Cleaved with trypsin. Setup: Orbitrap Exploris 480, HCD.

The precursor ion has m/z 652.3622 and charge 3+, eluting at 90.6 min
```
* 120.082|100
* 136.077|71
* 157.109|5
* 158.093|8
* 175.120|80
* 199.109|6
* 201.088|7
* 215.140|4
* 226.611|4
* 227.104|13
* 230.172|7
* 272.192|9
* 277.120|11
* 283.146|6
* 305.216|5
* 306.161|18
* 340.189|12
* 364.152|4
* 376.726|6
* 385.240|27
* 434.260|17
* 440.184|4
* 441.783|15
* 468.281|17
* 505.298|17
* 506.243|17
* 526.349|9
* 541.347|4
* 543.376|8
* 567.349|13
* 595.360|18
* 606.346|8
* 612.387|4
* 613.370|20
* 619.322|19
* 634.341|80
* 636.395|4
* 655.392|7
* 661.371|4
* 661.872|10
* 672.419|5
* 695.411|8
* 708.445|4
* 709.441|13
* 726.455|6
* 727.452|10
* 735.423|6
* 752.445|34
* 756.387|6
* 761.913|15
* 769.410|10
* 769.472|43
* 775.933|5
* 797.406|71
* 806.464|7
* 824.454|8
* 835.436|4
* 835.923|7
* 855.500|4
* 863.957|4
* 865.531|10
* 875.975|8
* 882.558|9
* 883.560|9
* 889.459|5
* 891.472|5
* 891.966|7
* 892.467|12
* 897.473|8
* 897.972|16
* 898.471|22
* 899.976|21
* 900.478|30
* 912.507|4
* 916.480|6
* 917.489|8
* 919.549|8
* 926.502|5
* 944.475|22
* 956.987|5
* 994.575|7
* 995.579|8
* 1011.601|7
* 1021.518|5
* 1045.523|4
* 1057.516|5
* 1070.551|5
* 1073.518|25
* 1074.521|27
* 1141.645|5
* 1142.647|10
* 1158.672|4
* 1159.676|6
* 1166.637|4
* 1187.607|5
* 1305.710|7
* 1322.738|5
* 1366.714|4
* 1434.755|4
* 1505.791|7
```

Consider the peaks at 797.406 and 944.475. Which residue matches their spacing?
Observed 147.069, residue mass 147.068, matched to phenylalanine (F).

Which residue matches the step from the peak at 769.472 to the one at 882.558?
Observed 113.086, residue mass 113.084, matched to leucine or isoleucine (L/I).

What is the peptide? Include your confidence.
(tmtpro)-EAEYFELPELVRR (99%)

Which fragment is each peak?
120.082 imm(F); 136.077 imm(Y); 157.109 y1-H2O; 158.093 y1-NH3; 175.120 y1; 199.109 internal-PE-CO; 201.088 internal-AE; 227.104 internal-PE; 272.192 y4^2; 277.120 internal-FE; 305.216 tag ion; 340.189 internal-ELP; 364.152 internal-AEY; 376.726 y6-NH3^2; 385.240 y6^2; 434.260 b1; 440.184 internal-EYF; 441.783 y7^2; 505.298 b2; 526.349 y4-NH3; 543.376 y4; 595.360 internal-PELVR; 606.346 a3; 634.341 b3; 655.392 y5-NH3; 661.371 y10^2; 672.419 y5; 752.445 y6-NH3; 769.410 a4; 769.472 y6; 797.406 b4; 865.531 y7-NH3; 882.558 y7; 883.560 y7 iso1; 916.480 a5; 944.475 b5; 994.575 y8-NH3; 995.579 y8-NH3 iso1; 1011.601 y8; 1045.523 a6; 1073.518 b6; 1074.521 b6 iso1; 1141.645 y9-NH3; 1158.672 y9